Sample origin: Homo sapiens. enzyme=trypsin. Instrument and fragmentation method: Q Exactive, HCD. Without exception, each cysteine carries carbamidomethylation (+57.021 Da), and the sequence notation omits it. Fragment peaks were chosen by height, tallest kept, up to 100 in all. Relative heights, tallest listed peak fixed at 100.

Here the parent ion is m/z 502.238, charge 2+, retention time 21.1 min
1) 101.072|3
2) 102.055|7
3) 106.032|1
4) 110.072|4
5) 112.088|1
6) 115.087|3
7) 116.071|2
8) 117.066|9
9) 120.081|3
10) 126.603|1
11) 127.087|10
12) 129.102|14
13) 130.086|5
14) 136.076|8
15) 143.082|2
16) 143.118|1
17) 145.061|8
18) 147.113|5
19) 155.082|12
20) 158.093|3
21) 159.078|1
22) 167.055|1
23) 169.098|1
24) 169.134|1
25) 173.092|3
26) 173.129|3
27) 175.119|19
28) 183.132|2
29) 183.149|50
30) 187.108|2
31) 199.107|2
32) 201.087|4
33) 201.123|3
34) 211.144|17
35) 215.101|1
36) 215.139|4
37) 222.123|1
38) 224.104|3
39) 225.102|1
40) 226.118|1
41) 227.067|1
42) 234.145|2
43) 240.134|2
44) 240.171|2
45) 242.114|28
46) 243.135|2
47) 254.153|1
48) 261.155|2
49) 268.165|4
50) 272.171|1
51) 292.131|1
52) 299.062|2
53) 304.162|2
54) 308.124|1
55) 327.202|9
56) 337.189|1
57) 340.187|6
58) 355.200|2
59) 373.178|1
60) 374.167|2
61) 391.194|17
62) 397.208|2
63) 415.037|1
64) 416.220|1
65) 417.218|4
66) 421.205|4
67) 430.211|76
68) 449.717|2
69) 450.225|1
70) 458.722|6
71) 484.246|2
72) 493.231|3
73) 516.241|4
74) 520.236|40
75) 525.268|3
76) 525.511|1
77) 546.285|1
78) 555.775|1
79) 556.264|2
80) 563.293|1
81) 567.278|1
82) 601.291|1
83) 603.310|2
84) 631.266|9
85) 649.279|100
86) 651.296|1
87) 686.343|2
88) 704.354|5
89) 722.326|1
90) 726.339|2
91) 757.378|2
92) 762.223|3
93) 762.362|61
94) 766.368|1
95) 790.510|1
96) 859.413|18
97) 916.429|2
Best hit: SGPLEESER (confidence 99%)
Formula: C40H66N12O18 | Explained intensity: 79% | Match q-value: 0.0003 | Source protein: Coiled-coil domain-containing protein 9 (CCDC9, Q9Y3X0) | Protein positions: 202-210 | Protein's organism: Homo sapiens | Order not shown by the fragments: none
Matched peaks:
imm. E 102.055
imm. R-NH3 112.088
a2 117.066
internal GP-CO 127.087
b2 145.061
internal GP 155.082
y1-NH3 158.093
y1 175.119
internal PL-CO 183.149
internal PL 211.144
internal LE-CO 215.139
b3-H2O 224.104
b3 242.114
internal LE 243.135
internal GPL 268.165
y2 304.162
a4 327.202
b4-H2O 337.189
internal PLE 340.187
b4 355.200
y3-NH3 374.167
y3 391.194
internal GPLE 397.208
y7-H2O++ 421.205
y7++ 430.211
y8-H2O++ 449.717
y8++ 458.722
b5 484.246
precursor-H2O++ 493.231
y4 520.236
internal PLEES 556.264
y5-H2O 631.266
y5 649.279
y6 762.362
y7 859.413
y8 916.429